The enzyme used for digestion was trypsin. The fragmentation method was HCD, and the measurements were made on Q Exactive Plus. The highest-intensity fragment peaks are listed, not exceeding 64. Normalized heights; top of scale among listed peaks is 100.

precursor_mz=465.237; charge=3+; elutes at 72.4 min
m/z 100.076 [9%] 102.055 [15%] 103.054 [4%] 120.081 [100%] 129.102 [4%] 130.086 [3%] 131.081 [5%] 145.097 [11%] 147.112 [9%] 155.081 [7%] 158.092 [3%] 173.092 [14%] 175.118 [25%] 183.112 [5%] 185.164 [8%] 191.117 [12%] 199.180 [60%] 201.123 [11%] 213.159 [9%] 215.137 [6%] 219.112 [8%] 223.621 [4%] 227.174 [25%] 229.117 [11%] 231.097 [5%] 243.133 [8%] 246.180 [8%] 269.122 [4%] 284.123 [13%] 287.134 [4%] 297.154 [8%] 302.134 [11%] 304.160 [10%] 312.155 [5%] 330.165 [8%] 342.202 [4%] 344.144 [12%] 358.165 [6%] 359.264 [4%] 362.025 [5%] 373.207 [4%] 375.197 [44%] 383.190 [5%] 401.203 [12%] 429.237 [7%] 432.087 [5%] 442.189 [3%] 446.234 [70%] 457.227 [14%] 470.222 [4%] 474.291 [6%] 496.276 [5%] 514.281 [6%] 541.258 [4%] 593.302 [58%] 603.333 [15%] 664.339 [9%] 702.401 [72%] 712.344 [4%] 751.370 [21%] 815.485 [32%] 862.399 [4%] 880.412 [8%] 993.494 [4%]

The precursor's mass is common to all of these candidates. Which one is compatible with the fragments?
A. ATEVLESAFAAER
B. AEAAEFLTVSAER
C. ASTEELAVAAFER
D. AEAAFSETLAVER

A = ATEVLESAFAAER. Ion types: b and y; matched: 15 for A, 3 for B, 4 for C and 2 for D.

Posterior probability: 99%
Fragment assignments: imm. F 120.081; y4 446.234; y5 593.302; y3 375.197; y1 175.118; y7 751.370; imm. E 102.055; b2 173.092; b3-H2O 284.123; int AF-CO 191.117; b4 401.203; a2 145.097; int EV-CO 201.123; b3 302.134; int EV 229.117; y2 304.160; int VL 213.159; y6 664.339; int TEV 330.165; int AF 219.112; int LE 243.133; y5++ 297.154; y8 880.412; int VL-CO 185.164; b2-H2O 155.081; int LE-CO 215.137; b5 514.281; int TE 231.097; b4-H2O 383.190; int TEV-H2O 312.155; b5-H2O 496.276; int EVL 342.202; y9 993.494; a4 373.207; y8-H2O 862.399; y4++ 223.621; y2-NH3 287.134; b7-H2O 712.344; y1-NH3 158.092
Likely also present: ILVEDIVK/2 at m/z 464.79, with y1 147.112; b2 227.174; y2 246.180; y3 359.264; y4 474.291; y5 603.333; y6 702.401; y7 815.485